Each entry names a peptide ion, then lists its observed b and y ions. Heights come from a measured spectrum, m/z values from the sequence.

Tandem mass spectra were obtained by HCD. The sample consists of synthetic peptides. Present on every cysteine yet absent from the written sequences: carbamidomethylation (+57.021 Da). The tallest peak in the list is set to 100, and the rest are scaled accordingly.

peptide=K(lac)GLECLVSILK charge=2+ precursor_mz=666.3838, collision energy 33
147.113 51 y1
258.145 96 b2
260.197 62 y2
371.229 100 b3
373.281 18 y3
460.313 67 y4
500.271 15 b4
559.381 25 y5
672.465 19 y6
773.386 3 b6
1131.644 39 y10

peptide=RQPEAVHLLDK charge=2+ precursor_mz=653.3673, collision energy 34
147.113 18 y1
262.140 24 y2
285.167 4 b2
375.224 23 y3
409.717 100 b7++
466.259 41 b8++
488.308 17 y4
511.262 6 b4
522.801 11 b9++
575.317 41 y10++
580.315 27 b10++
582.299 7 b5
625.367 10 y5
681.368 63 b6
795.472 3 y7
818.427 24 b7
931.511 18 b8
1021.568 6 y9
1044.595 6 b9
1159.622 6 b10

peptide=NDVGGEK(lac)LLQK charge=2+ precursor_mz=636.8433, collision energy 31
147.113 17 y1
230.077 100 b2
275.171 9 y2
329.146 30 b3
386.167 2 b4
388.255 18 y3
415.753 1 y6++
443.188 1 b5
443.219 3 b8++
444.263 3 y7++
472.774 2 y8++
501.340 10 y4
522.308 2 y9++
572.231 2 b6
701.456 11 y5
772.347 1 b7
830.498 1 y6
887.520 13 y7
944.541 63 y8
1043.609 25 y9
1126.574 2 b10
1158.636 1 y10

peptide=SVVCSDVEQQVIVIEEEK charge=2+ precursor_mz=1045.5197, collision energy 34
147.113 16 y1
187.108 100 b2
276.155 28 y2
286.176 28 b3
405.198 25 y3
446.207 8 b4
533.239 27 b5
534.241 79 y4
647.325 90 y5
648.266 14 b6
746.393 71 y6
747.334 11 b7
859.477 72 y7
958.546 34 y8
1086.604 24 y9
1132.494 11 b10
1214.663 31 y10
1343.705 58 y11
1442.774 19 y12
1557.801 14 y13
1644.833 21 y14

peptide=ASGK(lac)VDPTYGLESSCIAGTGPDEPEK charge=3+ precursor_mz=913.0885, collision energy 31
147.113 25 y1
159.076 8 b2
187.108 1 y3++
216.098 3 b3
258.145 27 b5++
276.155 10 y2
357.669 6 y6++
364.185 2 b7++
373.208 94 y3
386.180 5 y7++
416.214 58 b4
465.214 1 y9++
496.240 2 b9++
502.251 25 y4
515.282 33 b5
524.751 8 b10++
581.293 4 b11++
617.278 4 y5
630.309 35 b6
645.814 12 b12++
689.330 2 b13++
714.330 18 y6
727.362 3 b7
732.846 1 b14++
771.352 62 y7
812.862 2 b15++
828.410 23 b8
872.400 41 y8
873.896 7 y17++
904.922 1 b17++
929.421 97 y9
983.957 5 b19++
991.473 20 b9
1000.458 100 y10
1005.952 1 y19++
1012.467 1 b20++
1048.495 25 b10
1060.994 2 b21++
1113.542 17 y11
1161.579 12 b11
1183.029 1 b23++
1290.621 17 b12
1360.605 1 y13
1377.653 2 b13
1464.685 3 b14
1865.859 1 b18

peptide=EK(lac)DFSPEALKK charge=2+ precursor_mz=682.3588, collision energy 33
147.113 32 y1
275.208 26 y2
330.166 21 b2
343.216 6 y6++
388.292 13 y3
445.193 12 b3
459.329 22 y4
588.372 9 y5
617.838 11 y10++
679.293 3 b5
685.424 80 y6
772.456 53 y7
919.525 41 y8
976.426 4 b8
1034.552 100 y9

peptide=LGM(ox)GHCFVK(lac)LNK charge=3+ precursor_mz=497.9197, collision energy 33
147.113 100 y1
171.113 66 b2
261.156 38 y2
374.240 24 y3
512.229 14 b5
574.356 29 y4
587.805 23 y9++
820.493 16 y6